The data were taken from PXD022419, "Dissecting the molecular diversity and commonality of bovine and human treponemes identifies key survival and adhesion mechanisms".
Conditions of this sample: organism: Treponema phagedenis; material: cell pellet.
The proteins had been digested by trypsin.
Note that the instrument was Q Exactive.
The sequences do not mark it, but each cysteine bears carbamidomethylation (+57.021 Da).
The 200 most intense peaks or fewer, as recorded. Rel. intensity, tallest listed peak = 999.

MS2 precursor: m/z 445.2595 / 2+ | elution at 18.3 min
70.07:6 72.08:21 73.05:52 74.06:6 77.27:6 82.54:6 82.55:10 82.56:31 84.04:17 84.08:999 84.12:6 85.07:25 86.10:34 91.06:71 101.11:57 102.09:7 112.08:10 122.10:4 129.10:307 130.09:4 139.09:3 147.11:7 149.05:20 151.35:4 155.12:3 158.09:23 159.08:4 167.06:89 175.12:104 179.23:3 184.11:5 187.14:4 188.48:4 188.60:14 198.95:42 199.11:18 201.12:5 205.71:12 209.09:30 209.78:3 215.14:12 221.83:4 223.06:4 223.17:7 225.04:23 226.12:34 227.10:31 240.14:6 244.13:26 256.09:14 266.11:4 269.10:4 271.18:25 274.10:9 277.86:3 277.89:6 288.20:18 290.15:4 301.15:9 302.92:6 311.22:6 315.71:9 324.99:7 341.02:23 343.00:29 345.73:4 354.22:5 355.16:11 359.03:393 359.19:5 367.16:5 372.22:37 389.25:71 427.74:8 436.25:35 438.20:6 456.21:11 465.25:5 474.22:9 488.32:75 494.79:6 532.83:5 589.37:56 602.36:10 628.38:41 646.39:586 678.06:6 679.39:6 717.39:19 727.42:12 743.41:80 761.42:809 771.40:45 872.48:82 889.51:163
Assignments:
m/z 175.12: y1
m/z 288.20: y2
m/z 389.25: y3
m/z 488.32: y4
m/z 589.37: y5
m/z 646.39: y6
m/z 761.42: y7
m/z 244.13: b2
m/z 301.15: b3
m/z 158.09: y1-NH3
m/z 271.18: y2-NH3
m/z 372.22: y3-NH3
m/z 628.38: y6-H2O
m/z 743.41: y7-H2O
m/z 226.12: b2-H2O
m/z 227.10: b2-NH3
m/z 101.11: a1
m/z 436.25: prec-H2O++
m/z 889.51: prec
m/z 159.08: GT internal
m/z 187.14: TL-CO internal
m/z 201.12: TV internal
m/z 215.14: TL internal
m/z 256.09: DGT-H2O internal
m/z 274.10: DGT internal
m/z 359.19: GTVT internal
m/z 72.08: imm. V
m/z 74.06: imm. T
m/z 84.08: imm. K-NH3
m/z 86.10: imm. L/I
Possible sequences: {"KDGTVTLR": "confident"}
Modifications: none; Precursor mass error: +1.8 ppm; Share of listed intensity explained: 68%; Bonds covered: 7 of 7; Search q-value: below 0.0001; From protein: Glycine--tRNA ligase (glyQS, A0A0B7GZ58); Protein positions: 416-423; Order not shown by the fragments: none